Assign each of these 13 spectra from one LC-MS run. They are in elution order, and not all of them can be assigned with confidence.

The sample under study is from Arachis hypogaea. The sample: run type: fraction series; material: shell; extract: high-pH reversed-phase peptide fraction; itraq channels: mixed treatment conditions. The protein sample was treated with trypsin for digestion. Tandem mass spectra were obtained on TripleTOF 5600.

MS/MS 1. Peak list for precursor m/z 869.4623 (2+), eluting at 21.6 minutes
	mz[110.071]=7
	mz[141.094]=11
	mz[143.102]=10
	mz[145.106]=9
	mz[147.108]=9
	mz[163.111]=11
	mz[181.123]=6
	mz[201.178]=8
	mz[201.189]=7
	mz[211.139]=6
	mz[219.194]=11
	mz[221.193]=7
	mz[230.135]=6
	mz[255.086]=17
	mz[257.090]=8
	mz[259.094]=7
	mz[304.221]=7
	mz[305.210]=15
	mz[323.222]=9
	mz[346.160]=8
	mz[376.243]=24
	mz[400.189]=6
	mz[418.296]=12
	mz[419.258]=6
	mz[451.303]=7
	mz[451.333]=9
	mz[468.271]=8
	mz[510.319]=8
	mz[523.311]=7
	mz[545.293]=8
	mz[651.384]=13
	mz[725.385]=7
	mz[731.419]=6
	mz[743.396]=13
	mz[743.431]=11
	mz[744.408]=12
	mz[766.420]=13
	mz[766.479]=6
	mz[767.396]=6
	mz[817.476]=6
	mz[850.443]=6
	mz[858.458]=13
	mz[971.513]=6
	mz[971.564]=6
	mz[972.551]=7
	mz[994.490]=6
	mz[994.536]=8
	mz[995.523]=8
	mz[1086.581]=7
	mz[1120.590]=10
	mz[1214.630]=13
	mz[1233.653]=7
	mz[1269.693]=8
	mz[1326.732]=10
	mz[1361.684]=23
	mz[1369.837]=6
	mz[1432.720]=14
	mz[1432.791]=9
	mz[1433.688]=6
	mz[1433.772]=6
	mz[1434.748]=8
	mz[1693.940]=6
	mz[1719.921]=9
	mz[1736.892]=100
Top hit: unidentified

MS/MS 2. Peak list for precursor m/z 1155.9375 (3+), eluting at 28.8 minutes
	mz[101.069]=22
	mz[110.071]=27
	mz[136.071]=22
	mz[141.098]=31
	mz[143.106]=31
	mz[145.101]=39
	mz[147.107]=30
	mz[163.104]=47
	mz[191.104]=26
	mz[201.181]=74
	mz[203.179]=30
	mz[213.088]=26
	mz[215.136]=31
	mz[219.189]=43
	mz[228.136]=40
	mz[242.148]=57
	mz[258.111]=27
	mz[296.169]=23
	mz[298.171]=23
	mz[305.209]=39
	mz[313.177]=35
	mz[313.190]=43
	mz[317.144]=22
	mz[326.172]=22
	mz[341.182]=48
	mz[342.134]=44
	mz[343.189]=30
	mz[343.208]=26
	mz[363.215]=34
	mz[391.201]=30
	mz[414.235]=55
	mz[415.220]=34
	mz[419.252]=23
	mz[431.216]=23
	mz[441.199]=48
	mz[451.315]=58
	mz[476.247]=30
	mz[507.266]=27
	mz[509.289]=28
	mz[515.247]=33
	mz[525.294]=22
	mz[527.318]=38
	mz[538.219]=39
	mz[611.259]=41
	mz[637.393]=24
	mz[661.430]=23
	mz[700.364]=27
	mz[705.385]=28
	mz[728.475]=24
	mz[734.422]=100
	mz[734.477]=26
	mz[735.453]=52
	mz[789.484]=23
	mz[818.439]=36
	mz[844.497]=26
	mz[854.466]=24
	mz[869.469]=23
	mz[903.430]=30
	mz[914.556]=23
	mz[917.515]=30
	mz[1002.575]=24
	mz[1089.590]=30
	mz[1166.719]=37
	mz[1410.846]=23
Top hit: TLQALQYVQENPDEVC[Carbamidomethyl]PAGWK[iTRAQ8plex]PGEK[iTRAQ8plex], probable
Chemical formula: C140[13C]14H241N39[15N]2O47S
What each peak is:
b2	215.136
b3-NH3	326.172
b4	414.235
internal PDEV	441.199
y1	451.315
internal ALQY	476.247
b5	527.318
y3	637.393
y4	734.422
b7	818.439
internal PAGWK[iTRAQ8plex]	844.497
y10++	869.469
b8	917.515
y14++	1089.590
y5	1166.719

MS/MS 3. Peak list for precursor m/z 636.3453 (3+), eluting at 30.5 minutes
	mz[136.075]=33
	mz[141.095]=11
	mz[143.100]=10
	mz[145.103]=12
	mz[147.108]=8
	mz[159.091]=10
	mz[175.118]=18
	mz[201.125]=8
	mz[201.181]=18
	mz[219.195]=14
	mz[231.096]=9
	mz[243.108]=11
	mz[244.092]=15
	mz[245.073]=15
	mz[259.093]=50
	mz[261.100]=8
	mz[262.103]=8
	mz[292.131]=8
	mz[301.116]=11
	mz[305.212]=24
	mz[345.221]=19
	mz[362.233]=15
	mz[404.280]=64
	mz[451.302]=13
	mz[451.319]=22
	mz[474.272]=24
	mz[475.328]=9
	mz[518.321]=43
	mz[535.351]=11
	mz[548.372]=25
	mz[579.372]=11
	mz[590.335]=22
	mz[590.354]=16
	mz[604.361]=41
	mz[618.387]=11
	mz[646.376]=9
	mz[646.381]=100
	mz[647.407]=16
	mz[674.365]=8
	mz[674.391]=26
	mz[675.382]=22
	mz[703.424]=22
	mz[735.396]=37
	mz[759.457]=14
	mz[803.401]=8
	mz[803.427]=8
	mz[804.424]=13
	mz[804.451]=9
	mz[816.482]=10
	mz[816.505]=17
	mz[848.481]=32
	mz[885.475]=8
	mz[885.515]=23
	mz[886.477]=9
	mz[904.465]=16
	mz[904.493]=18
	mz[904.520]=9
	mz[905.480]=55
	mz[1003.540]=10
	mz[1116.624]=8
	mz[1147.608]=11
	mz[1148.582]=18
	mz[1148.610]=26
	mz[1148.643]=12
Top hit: [iTRAQ8plex]-VNQIGSVTESIEAVR isolated at M+1, possible
What each peak is:
y1	175.118
intact tag	305.212
y3	345.221
b1	404.280
y4	474.272
b2	518.321
a3	618.387
b3	646.381
y6	674.391
b4	759.457
y7	803.427
y7 isotope	804.424
b5	816.482
b6-H2O	885.515
b6-NH3	886.477
y8	904.465
y9	1003.540
y11	1147.608
y11 isotope	1148.610

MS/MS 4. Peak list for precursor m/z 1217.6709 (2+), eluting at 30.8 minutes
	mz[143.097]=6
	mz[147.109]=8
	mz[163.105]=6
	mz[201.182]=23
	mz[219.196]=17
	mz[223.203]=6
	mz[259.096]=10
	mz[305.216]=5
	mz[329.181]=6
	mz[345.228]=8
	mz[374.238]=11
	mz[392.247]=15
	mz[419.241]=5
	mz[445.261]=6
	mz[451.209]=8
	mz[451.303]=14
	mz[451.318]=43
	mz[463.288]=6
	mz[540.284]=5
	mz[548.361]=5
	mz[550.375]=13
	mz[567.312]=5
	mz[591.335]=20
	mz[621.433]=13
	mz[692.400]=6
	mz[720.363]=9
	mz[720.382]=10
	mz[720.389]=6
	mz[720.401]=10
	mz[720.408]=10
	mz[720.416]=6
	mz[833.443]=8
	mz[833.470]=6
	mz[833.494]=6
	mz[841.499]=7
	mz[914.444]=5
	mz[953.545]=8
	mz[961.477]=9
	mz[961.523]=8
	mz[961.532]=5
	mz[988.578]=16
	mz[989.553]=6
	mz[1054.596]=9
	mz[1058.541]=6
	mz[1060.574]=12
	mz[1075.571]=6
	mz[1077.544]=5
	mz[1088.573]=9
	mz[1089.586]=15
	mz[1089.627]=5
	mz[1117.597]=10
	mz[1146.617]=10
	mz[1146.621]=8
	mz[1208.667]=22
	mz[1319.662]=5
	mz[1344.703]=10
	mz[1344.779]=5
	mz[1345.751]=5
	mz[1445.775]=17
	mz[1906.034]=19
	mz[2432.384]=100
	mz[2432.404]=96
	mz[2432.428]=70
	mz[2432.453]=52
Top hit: [iTRAQ8plex]-SAQELQQGAVEFGYAVK[iTRAQ8plex] isolated at M+1, confident
Chemical formula: C95[13C]14H173N27[15N]2O33
Source protein: SLH domain-containing protein (Ahy_B05g073956, A0A444YXI4)
What each peak is:
b1	392.247
y1	451.318
b2	463.288
b3	591.335
y3	621.433
b4	720.382
b5	833.470
y5	841.499
b6	961.523
y6	988.578
b7	1089.586
b8	1146.617
precursor-NH3++	1208.667
b11	1445.775

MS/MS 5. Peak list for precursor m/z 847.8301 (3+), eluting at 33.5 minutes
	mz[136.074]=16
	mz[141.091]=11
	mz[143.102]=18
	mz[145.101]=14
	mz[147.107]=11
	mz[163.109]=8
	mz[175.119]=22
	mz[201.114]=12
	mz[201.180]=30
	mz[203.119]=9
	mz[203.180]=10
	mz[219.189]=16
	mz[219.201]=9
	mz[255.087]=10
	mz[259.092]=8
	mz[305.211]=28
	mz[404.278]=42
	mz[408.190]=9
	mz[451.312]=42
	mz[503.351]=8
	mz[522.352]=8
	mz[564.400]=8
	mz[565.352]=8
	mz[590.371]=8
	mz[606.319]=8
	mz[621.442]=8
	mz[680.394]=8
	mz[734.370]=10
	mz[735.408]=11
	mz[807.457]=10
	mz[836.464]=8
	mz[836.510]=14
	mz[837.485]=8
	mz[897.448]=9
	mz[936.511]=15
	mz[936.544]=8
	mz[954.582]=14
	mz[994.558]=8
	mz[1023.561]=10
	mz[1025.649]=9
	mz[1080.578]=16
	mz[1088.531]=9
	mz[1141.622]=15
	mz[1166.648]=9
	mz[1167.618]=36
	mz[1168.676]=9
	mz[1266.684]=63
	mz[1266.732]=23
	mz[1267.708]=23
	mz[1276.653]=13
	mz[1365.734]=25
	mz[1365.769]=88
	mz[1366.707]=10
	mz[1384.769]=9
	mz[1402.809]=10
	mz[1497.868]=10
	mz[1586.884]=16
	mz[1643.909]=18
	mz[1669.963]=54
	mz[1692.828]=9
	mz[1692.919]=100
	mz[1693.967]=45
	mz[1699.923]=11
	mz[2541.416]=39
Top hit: [iTRAQ8plex]-K[iTRAQ8plex]YQTWSIAGYLVAK[iTRAQ8plex] isolated at M+1, possible
What each peak is:
imm(Y)	136.074
intact tag	305.211
y1	451.312
y2	522.352
b4++	565.352
y6	954.582
y7	1025.649
b6-H2O	1384.769
b6	1402.809
b7-H2O	1497.868
b8	1586.884
b9	1643.909

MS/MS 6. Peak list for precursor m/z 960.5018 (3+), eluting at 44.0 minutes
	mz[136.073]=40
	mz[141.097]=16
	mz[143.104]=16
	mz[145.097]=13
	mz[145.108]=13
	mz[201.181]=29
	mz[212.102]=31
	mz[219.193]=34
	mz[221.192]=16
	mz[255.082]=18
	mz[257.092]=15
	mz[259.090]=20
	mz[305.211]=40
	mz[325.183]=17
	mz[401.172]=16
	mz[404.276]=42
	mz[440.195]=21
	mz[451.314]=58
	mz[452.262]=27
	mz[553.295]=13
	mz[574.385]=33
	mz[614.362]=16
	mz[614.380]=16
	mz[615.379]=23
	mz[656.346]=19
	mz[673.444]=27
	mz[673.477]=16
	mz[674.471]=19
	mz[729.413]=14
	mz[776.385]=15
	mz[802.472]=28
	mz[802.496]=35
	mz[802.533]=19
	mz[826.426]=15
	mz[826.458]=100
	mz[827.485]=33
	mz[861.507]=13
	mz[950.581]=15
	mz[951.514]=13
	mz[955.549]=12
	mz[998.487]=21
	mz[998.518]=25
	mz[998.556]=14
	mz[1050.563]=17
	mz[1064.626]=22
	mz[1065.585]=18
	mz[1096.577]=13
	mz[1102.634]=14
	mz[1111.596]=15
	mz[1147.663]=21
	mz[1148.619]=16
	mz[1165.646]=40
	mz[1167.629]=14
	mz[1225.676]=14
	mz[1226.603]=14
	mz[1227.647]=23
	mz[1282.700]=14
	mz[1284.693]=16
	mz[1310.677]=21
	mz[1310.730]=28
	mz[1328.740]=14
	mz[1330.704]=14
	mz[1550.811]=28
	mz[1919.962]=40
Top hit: [iTRAQ8plex]-VVAVEFDTYPNLN[Deamidated]LGDPDYK[iTRAQ8plex] isolated at M+1, likely / [iTRAQ8plex]-VVAVEFDTYPN[Deamidated]LNLGDPDYK[iTRAQ8plex] isolated at M+1, unlikely / [iTRAQ8plex]-VVAVEFDTYPN[Deamidated]LN[Deamidated]LGDPDYK[iTRAQ8plex], unlikely
Either deamidation, or the instrument picked a heavier isotope.
What each peak is (top candidate):
imm(Y)	136.073
intact tag	305.211
b1	404.276
y1	451.314
internal PNLN[Deamidated]L	553.295
b3	574.385
y2	614.380
y2 isotope	615.379
b4	673.444
y3	729.413
b5	802.496
y4	826.458
y6	998.518
y7	1111.596
b8	1165.646
y8	1226.603
b9-H2O	1310.677
y11	1550.811

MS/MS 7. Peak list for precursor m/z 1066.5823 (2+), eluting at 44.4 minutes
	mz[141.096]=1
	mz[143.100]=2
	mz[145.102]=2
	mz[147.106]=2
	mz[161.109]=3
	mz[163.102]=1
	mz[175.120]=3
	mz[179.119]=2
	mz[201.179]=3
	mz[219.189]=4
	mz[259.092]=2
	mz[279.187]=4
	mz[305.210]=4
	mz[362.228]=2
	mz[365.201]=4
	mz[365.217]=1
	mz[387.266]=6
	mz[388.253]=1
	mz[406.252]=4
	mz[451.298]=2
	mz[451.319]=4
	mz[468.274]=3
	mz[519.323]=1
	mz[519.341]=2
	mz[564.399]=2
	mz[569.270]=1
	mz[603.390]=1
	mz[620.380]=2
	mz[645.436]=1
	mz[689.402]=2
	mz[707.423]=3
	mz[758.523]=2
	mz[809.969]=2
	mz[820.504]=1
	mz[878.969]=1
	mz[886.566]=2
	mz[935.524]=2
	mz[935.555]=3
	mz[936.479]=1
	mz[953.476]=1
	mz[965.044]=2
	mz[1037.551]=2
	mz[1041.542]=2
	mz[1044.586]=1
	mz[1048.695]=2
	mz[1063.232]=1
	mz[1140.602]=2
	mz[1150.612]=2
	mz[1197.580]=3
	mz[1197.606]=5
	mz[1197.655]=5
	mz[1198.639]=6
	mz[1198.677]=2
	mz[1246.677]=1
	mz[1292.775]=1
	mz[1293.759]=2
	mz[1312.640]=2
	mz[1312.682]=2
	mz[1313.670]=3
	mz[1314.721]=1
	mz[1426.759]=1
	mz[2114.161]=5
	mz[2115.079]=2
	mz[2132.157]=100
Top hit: [iTRAQ8plex]-TLTSLN[Deamidated]GVTAYGFDLVR, probable
Chemical formula: C89[13C]7H154N23[15N]O30
What each peak is:
y1	175.120
intact tag	305.210
y3	387.266
b1	406.252
b2	519.341
b3	620.380
b4-H2O	689.402
b4	707.423
b5	820.504
b6	935.524
y9	1041.542
y10	1140.602
y11	1197.606
b10-NH3	1246.677
y12	1312.640
b11	1426.759

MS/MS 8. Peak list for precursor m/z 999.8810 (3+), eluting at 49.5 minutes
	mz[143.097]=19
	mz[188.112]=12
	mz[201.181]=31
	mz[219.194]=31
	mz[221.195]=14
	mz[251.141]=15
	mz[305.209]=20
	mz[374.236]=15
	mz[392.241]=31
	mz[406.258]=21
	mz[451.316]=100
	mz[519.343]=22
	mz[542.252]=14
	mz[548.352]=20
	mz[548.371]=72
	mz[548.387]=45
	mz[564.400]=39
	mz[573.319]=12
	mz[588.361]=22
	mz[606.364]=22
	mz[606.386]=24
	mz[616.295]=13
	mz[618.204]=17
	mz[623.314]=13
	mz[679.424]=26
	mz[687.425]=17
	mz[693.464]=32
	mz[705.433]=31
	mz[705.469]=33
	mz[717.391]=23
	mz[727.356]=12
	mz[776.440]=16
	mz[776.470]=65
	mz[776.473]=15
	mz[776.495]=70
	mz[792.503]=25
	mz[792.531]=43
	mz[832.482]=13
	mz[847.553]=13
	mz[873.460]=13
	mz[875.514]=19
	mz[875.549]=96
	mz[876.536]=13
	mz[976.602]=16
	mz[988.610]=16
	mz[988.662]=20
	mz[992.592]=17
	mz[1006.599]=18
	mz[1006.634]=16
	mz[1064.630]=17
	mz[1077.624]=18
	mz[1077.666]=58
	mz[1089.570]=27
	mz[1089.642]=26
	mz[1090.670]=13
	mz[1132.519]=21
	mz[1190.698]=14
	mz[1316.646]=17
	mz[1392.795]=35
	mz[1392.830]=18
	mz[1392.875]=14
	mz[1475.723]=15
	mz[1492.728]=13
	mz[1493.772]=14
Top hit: [iTRAQ8plex]-TLSVAVTNDN[Deamidated]GDITTIAQ[Deamidated]VVDLK[iTRAQ8plex], probable / [iTRAQ8plex]-TLSVAVTN[Deamidated]DNGDITTIAQ[Deamidated]VVDLK[iTRAQ8plex], unlikely
These differ only in where the modification sits.
Chemical formula: C116[13C]14H221N31[15N]2O46
What each peak is (top candidate):
intact tag	305.209
b1	406.258
y1	451.316
b2	519.343
y2	564.400
b3-H2O	588.361
b3	606.386
y3	679.424
b4-H2O	687.425
b4	705.433
b5	776.473
a6	847.553
b6	875.549
b7	976.602
y6-H2O	988.610
y6	1006.599
y7	1077.666
y10	1392.830
b12-NH3	1475.723
b12	1492.728

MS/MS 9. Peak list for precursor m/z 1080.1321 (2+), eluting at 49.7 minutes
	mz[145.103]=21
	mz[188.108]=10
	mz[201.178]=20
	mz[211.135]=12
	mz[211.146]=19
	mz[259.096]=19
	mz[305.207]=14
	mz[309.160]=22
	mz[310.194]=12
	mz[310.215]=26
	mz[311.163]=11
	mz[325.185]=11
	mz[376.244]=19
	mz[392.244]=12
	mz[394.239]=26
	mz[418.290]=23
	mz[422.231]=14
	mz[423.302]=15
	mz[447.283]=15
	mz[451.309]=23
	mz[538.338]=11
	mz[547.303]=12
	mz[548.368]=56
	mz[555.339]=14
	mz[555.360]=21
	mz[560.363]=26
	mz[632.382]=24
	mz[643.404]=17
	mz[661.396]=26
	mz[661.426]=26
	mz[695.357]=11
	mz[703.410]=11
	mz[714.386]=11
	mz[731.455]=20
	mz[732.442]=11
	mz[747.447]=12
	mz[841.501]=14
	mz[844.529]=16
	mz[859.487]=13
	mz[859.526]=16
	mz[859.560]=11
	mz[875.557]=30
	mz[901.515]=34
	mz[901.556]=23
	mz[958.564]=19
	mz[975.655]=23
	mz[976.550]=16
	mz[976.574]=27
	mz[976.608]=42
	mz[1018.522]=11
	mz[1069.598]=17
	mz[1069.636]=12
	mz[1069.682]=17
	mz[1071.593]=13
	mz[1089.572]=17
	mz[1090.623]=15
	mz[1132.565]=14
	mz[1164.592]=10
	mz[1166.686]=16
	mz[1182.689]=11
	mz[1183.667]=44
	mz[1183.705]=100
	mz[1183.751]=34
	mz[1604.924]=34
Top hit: [iTRAQ8plex]-AALTPTPLNPPNLPLVLN, likely
What each peak is:
internal PLN	325.185
b1	376.244
b2	447.283
y5	555.360
b3	560.363
b4-H2O	643.404
b4	661.426
b6-H2O	841.501
b6	859.526
y9	976.574
b8	1069.636
y10	1090.623
b9-NH3	1166.686
b9	1183.705
b13	1604.924

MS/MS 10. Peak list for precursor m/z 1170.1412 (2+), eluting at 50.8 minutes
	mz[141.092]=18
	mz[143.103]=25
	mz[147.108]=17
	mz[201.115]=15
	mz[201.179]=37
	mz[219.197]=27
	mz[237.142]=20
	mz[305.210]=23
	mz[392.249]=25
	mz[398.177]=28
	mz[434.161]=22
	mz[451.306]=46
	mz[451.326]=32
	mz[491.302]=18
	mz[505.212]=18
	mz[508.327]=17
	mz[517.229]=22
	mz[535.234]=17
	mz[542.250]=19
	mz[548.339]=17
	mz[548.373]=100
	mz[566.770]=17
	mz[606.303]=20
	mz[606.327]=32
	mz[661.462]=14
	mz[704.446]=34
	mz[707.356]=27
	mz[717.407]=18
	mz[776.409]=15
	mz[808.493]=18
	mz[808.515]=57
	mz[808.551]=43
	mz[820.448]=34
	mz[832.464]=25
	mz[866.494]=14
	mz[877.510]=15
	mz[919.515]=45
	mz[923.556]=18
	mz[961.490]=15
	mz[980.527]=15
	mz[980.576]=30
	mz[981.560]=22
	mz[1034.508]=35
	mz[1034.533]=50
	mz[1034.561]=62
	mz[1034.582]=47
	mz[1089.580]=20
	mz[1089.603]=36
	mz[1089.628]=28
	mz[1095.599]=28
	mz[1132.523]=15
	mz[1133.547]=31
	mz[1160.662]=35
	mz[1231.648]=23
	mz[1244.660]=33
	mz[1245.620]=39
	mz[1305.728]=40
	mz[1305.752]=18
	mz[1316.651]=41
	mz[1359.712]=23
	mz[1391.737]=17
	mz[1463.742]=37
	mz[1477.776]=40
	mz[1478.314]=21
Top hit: [iTRAQ8plex]-WN[Deamidated]TIVDPLN[Deamidated]GDPFIK[iTRAQ8plex], confident
Chemical formula: C95[13C]14H167N23[15N]2O31
What each peak is:
intact tag	305.210
y1	451.326
b2	606.327
b3	707.356
y4	808.515
b4	820.448
b5	919.515
y5	923.556
y6	980.576
b6	1034.533
y7	1095.599
b8	1244.660
y9	1305.728
b9	1359.712

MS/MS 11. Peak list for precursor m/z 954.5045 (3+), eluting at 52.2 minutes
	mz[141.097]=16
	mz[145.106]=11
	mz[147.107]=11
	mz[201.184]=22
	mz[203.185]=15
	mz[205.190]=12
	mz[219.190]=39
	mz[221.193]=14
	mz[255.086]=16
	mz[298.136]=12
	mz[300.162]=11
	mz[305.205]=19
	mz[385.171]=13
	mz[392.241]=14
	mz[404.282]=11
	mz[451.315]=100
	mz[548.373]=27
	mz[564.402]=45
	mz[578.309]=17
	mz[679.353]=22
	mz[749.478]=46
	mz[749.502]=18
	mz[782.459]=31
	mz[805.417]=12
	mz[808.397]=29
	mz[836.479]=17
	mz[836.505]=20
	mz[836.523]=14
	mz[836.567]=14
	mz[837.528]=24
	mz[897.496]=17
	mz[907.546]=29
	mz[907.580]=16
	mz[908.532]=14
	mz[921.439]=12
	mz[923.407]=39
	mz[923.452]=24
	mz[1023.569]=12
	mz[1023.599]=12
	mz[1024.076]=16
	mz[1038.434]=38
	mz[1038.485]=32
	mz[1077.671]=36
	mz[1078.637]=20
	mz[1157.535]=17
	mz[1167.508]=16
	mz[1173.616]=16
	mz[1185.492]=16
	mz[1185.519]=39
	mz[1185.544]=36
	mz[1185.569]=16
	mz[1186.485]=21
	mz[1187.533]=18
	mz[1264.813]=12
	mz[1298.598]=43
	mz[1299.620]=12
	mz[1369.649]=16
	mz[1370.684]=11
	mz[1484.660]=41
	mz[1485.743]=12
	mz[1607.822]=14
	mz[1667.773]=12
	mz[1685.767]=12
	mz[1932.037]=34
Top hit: [iTRAQ8plex]-SGETEDN[Deamidated]FIADLSVGLASGQIK[iTRAQ8plex] isolated at M+1, probable
Chemical formula: C110[13C]14H202N30[15N]2O44
What each peak is:
b1	392.241
y1	451.315
y2	564.402
b3	578.309
b4	679.353
y4	749.478
b5	808.397
y5	836.523
y5 isotope	837.528
y6	907.546
b6	923.407
b7	1038.434
y8	1077.671
b8-H2O	1167.508
b8	1185.519
b9	1298.598
b10	1369.649
b11	1484.660
b13-NH3	1667.773

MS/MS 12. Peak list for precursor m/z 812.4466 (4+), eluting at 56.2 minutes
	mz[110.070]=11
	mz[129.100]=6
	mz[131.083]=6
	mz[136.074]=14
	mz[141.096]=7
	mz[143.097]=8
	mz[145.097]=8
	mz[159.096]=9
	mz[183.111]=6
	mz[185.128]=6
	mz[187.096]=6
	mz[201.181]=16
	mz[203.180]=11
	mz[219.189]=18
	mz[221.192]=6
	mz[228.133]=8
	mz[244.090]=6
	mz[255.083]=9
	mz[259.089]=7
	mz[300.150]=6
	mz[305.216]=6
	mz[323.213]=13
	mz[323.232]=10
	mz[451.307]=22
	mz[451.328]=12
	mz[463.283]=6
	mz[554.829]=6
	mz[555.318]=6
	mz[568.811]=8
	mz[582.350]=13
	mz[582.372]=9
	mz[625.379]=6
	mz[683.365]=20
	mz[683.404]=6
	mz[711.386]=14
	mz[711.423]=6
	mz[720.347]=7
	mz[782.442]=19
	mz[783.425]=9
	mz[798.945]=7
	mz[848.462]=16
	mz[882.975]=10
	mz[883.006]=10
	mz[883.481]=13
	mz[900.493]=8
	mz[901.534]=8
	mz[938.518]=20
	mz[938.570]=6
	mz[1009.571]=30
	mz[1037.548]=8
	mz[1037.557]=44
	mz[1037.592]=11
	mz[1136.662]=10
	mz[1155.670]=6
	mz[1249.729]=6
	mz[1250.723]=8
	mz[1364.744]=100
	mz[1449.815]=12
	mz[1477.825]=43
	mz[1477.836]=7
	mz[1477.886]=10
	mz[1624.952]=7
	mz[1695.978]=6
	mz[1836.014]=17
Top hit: [iTRAQ8plex]-QLVSQ[Ammonia-loss]GHVLDLFASALDQVGVAEMK[iTRAQ8plex], unlikely / [iTRAQ8plex]-Q[Ammonia-loss]LVSQGHVLDLFASALDQVGVAEMK[iTRAQ8plex], unlikely
These differ only in where the modification sits.
What each peak is (top candidate):
imm(H)	110.070
internal GVA	228.133
internal ALD	300.150
y1	451.307
b8++	568.811
y2	582.350
y3	711.386
y4	782.442
b13++	848.462
b14-H2O++	882.975
b6-NH3	883.481
b6	900.493
y6	938.518
b7	1037.557
y7	1037.592
b9	1249.729
b9 isotope	1250.723
b10	1364.744
a11	1449.815
b11	1477.836
b15-H2O	1836.014

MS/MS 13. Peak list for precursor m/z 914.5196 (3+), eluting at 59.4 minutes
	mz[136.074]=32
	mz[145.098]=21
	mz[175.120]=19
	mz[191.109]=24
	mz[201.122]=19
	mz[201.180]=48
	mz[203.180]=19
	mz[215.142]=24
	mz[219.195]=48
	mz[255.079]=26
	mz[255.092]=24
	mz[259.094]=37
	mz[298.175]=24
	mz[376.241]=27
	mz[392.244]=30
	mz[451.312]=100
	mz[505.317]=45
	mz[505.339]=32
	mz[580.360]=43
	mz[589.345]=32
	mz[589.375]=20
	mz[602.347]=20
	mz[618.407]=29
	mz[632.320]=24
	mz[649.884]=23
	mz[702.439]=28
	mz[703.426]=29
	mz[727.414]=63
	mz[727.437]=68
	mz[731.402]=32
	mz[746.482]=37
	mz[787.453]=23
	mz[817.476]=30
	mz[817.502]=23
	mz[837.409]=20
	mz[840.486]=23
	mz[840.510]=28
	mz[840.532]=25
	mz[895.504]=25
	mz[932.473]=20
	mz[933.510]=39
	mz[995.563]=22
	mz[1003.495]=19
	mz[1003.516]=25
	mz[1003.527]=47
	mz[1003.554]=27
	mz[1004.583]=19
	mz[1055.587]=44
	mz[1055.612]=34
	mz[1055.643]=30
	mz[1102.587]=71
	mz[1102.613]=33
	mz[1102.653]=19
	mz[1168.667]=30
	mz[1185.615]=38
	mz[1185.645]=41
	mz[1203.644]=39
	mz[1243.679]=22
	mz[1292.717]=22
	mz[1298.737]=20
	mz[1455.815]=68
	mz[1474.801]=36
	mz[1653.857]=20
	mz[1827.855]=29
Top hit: [iTRAQ8plex]-AVNIDN[Deamidated]AVTLTGVISQIFEK[iTRAQ8plex], probable / [iTRAQ8plex]-AVN[Deamidated]IDNAVTLTGVISQIFEK[iTRAQ8plex], unlikely
These differ only in where the modification sits.
Chemical formula: C109[13C]14H205N29[15N]2O38
What each peak is (top candidate):
y1	451.312
y2	580.360
b4	702.439
y3	727.437
b5	817.476
y4	840.510
b7	1003.527
y6	1055.612
b8	1102.613
y7	1168.667
b9-H2O	1185.645
b9	1203.644
b10-H2O	1298.737
b12	1474.801